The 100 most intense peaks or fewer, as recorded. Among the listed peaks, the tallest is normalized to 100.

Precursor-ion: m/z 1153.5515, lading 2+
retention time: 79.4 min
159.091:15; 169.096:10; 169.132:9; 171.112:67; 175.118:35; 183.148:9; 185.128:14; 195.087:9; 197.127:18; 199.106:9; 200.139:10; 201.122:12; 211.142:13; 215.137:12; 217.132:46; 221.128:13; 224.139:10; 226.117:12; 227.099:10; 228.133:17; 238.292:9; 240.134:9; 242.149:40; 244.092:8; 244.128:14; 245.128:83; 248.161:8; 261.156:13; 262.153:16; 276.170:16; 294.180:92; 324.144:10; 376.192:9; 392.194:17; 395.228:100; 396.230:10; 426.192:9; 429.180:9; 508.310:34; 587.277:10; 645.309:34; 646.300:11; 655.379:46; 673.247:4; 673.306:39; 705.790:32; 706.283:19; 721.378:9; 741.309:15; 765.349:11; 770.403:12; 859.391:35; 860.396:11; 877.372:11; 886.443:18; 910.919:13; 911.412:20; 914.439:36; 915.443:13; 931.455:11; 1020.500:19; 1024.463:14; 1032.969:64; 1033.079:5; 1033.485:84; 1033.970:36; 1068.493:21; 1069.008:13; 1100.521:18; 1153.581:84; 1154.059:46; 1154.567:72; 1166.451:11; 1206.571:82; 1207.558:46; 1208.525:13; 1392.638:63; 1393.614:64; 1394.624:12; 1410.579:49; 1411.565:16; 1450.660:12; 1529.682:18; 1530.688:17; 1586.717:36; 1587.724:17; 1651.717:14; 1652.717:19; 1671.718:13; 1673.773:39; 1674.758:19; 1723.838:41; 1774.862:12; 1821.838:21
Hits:
  GLAPFFSGHWGEYSDFLTFK, probability 99%
Modified residues: none; Formula: C113H148N24O29; Error: +1.8 ppm; Source protein: Photosystem I P700 chlorophyll a apoprotein A1 (psaA, A0T0L9); Location: 260-279; Stretches of unproven order: G1-L2, P4-F5, G11-E12, Y13-S14, F19-K20
Peak labels: 395.228 = y3, 294.180 = y2, 245.128 = int(PF), 1206.571 = y10, 171.112 = b2, 1032.969 = y17++, 1392.638 = y11, 655.379 = y5, 217.132 = int(PF-CO), 242.149 = b3, 673.306 = int(PFFSGH), 1673.773 = y14, 914.439 = b9, 1586.717 = y13, 508.310 = y4, 1068.493 = y18++, 1652.717 = b15 M+1, 1020.500 = y8, 197.127 = int(LT-H2O), 1529.682 = y12, 1100.521 = b10, 1530.688 = y12 M+1, 1587.724 = y13 M+1, 392.194 = int(PFF), 276.170 = y2-H2O, 159.091 = immonium W, 185.128 = int(LA), 1651.717 = b15, 1024.463 = y17-NH3++, 261.156 = int(FL), 910.919 = y15++, 915.443 = b9 M+1, 215.137 = int(LT), 770.403 = y6, 765.349 = y12++, 324.144 = int(HW), 396.230 = y3 M+1, 169.096 = int(AP), 224.139 = b3-H2O, 195.087 = int(GH)

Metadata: Sample source (organism): Phaeodactylum tricornutum. Experimental condition: material: cells. The protein sample was treated with trypsin for digestion. Run on Q Exactive Plus.